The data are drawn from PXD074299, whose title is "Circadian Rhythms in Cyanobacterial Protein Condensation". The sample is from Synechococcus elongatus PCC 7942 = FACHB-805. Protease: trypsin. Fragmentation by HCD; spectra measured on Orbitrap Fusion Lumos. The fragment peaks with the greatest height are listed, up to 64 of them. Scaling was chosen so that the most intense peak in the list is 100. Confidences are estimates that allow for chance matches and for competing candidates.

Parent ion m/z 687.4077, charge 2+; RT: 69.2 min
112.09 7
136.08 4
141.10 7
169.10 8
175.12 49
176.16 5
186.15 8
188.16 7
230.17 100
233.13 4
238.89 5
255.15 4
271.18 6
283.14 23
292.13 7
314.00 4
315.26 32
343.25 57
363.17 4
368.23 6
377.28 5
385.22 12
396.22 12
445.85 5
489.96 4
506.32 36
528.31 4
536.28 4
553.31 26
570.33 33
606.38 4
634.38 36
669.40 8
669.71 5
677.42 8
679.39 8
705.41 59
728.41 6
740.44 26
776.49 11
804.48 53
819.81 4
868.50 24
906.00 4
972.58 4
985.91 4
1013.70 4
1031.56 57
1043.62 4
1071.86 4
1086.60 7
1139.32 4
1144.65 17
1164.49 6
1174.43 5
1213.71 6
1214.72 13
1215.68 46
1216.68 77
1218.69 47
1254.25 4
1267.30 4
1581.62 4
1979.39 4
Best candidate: [TMT6plex]-LYQAVPANLR
Assignment confidence: 99%
Alternatives: n/a
Modifications: a TMT 6/10/11-plex tag on the N-terminus | Chemical formula: C60[13C]4H105N16[15N]O16 | Matched intensity: 67% | Cleavages seen: 7 of 9 | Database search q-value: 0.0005 | Protein: Iron deficiency-induced protein A (idiA, Q31L64) | Location: 121-130
Peak identities:
- 230.17: tag ion
- 705.41: b4
- 1031.56: y9
- 343.25: b1
- 804.48: b5
- 175.12: y1
- 506.32: b2
- 634.38: b3
- 570.33: y5
- 315.26: a1
- 553.31: y5-NH3
- 740.44: y7
- 868.50: y8
- 283.14: int(PAN)
- 385.22: y3-NH3
- 396.22: int(QAVP)
- 776.49: a5
- 669.40: y6
- 169.10: int(PA)
- 677.42: a4
- 112.09: imm R-NH3
- 141.10: int(PA-CO)
- 292.13: int(YQ)
- 271.18: y2-NH3
- 606.38: a3
- 363.17: int(YQA)
- 972.58: b7
- 136.08: imm Y